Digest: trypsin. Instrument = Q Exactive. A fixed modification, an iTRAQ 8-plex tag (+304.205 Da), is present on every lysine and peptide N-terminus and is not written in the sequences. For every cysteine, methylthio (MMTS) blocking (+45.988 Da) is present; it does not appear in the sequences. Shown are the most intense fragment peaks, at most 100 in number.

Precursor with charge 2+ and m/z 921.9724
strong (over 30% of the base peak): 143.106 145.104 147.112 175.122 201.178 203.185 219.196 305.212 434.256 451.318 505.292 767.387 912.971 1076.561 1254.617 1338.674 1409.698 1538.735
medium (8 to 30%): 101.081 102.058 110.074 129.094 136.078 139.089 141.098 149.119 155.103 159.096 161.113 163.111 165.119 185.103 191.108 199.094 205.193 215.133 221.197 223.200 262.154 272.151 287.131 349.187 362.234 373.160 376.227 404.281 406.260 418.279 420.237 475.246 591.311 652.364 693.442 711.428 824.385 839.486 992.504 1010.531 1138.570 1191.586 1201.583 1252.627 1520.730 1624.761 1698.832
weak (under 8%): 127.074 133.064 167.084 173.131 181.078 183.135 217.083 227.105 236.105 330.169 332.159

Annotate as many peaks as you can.
  175.122 y1 +R
  262.154 y2 +S
  349.187 y3 +S
  591.311 y5 +LE
  1076.561 y10
  1191.586 y11 +D
  1338.674 y12 +F
  1409.698 y13 +A
  434.256 b1 +E
  505.292 b2 +A
  652.364 b3 +F
  767.387 b4 +D
  1252.627 b9
  332.159 y3-NH3
  992.504 b7-H2O
  406.260 a1
  912.971 parent-H2O++
  330.169 internal-SLE
  305.212 intact tag

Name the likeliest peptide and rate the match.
{"EAFDGVSLELESSR": "confident"}

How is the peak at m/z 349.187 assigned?
Ion y3 is the peak at m/z 349.187: the last 3 residues (SSR), charge 1+.